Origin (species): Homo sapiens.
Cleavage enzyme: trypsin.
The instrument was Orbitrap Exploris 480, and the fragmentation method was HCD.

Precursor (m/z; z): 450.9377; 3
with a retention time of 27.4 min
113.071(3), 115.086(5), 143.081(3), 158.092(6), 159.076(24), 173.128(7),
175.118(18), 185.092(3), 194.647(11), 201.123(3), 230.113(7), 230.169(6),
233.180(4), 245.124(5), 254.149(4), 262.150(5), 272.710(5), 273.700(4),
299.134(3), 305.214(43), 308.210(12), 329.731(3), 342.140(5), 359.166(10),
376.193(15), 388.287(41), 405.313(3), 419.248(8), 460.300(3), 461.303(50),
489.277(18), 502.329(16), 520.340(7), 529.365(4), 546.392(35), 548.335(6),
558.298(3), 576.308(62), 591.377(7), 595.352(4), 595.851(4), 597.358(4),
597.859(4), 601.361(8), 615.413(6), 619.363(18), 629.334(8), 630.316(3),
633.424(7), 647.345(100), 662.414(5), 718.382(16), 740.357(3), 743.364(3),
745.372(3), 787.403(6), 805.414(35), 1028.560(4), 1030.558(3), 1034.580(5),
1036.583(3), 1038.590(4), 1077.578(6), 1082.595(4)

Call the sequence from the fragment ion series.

Precursor (3+) at m/z 450.9377: neutral mass 1349.791 Da.

y ladder (C-terminus first), start = water + proton (19.018):
y1 175.118: +156.100 = R
y2 262.150: +87.032 = S
y3 376.193: +114.043 = N
y4 489.277: +113.084 = L/I
y5 576.308: +87.031 = S
y6 647.345: +71.037 = A
y7 718.382: +71.037 = A
y8 805.414: +87.032 = S
MH+ minus the last y ion: 545.38 = maybe K(+304.21) + L/I; order not shown

The b ions, taken from the N-terminus, build up from a proton (1.007):
b2 546.392: +545.385 = maybe K(+304.21) + L/I; order not shown
b3 633.424: +87.032 = S

So far the sequence reads [gap 545.385]SAASLNSR, with masses in place of the unread parts. I and L are not distinguished.

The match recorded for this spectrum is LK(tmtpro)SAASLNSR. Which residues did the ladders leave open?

LK(tmtpro) weighs 545.386, for the gap of 545.385.
Peptide mass: 1349.795 Da (calculated).

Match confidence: high, 99%
Fragment ions:
- 115.086: int AA-CO
- 143.081: int AA
- 158.092: y(1)-NH3+
- 159.076: int SA
- 173.128: int SL-CO
- 175.118: y(1)+
- 201.123: int SL
- 230.113: int SAA
- 245.124: y(2)-NH3+
- 262.150: y(2)+
- 273.700: b(2)++
- 305.214: cleaved tag
- 308.210: b(3)-H2O++
- 359.166: y(3)-NH3+
- 376.193: y(3)+
- 489.277: y(4)+
- 502.329: int K(tmtpro)S-H2O
- 520.340: int K(tmtpro)S
- 529.365: b(2)-NH3+
- 546.392: b(2)+
- 558.298: y(5)-H2O+
- 576.308: y(5)+
- 591.377: int K(tmtpro)SA
- 615.413: b(3)-H2O+
- 619.363: y(9)++
- 629.334: y(6)-H2O+
- 630.316: y(6)-NH3+
- 633.424: b(3)+
- 647.345: y(6)+
- 662.414: int K(tmtpro)SAA
- 718.382: y(7)+
- 787.403: y(8)-H2O+
- 805.414: y(8)+